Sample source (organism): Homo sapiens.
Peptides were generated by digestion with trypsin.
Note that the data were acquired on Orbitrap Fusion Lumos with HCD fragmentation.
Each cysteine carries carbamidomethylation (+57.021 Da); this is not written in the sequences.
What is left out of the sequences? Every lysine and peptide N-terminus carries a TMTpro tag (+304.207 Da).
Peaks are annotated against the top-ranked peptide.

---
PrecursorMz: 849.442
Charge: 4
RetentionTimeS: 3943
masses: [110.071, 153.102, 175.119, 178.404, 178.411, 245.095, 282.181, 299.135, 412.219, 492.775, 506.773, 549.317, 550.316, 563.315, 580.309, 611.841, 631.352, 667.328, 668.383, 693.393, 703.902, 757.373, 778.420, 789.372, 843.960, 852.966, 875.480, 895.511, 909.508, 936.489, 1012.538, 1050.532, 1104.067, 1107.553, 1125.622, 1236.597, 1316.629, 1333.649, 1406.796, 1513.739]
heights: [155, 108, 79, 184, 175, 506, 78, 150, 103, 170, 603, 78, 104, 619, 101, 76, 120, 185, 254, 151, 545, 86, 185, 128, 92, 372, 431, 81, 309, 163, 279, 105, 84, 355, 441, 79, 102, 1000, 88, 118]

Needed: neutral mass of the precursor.
The m/z less the proton mass (1.00728), all multiplied by 4, is 3393.739 Da.

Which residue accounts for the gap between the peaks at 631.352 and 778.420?
Subtraction gives 147.068, which matches the residue mass of phenylalanine (F) (147.068).

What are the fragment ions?
imm. H 110.07, y1 175.12, int. PM[Oxidation] 245.10, int. PIA 282.18, int. PSN 299.14, int. PSNL 412.22, b7^2 506.77, b3 550.32, b8^2 563.32, int. PIAPSN 580.31, b9^2 611.84, y5 631.35, y12^2 667.33, b10^2 668.38, b11^2 703.90, y14-CH4SO^2 757.37, y6 778.42, y14^2 789.37, b14-H2O^2 843.96, b14^2 852.97, b6 875.48, b15^2 909.51, y8 936.49, b7 1012.54, y9 1050.53, y10 1107.55, b8 1125.62, y11 1236.60, y12-NH3 1316.63, y12 1333.65, b11 1406.80, y14-CH4SO 1513.74

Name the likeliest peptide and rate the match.
TGSPLDHLPIAPSNLPM[Oxidation]PEGNSAFTQQVR
Match probability: 0.99

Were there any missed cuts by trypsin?
No site was missed.

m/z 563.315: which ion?
What appears at m/z 563.315 is b8^2, namely the first 8 residues (TGSPLDHL), charge 2+.

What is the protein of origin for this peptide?
Mediator of RNA polymerase II transcription subunit 12 (MED12, Q93074), residues 390 to 418.